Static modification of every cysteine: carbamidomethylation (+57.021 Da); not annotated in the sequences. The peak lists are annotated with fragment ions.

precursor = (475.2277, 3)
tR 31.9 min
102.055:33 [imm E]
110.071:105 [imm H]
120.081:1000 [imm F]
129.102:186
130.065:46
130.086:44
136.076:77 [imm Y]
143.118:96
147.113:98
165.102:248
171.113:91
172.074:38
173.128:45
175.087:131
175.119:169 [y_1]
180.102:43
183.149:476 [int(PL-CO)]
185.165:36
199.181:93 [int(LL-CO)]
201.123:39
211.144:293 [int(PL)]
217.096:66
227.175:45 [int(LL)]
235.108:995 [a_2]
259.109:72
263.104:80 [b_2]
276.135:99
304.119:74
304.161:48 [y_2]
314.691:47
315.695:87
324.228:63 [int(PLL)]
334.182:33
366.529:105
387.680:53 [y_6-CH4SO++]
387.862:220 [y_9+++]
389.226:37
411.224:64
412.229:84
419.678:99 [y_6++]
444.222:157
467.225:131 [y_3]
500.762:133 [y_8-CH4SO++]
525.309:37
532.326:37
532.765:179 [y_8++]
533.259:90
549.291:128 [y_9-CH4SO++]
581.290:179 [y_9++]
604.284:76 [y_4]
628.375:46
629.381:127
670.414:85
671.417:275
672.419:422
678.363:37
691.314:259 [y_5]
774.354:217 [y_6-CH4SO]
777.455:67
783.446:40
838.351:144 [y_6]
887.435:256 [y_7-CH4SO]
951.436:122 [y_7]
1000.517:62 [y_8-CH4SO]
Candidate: DFPLLM[Oxidation]SHYER [secure, 99%]
Chemical formula: C64H94N16O19S | Theoretical neutral mass: 1422.6602 Da | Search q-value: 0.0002 | Observed mass: 1422.661 Da | Residues the ladder does not order: D1-F2

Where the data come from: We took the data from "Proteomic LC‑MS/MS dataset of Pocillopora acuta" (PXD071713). The sample was prepared from Pocillopora acuta. The sample: material: whole larvae (pool of 10); time: planula larva. Digestion was done with trypsin. The fragmentation method was HCD, and the measurements were made on Q Exactive HF.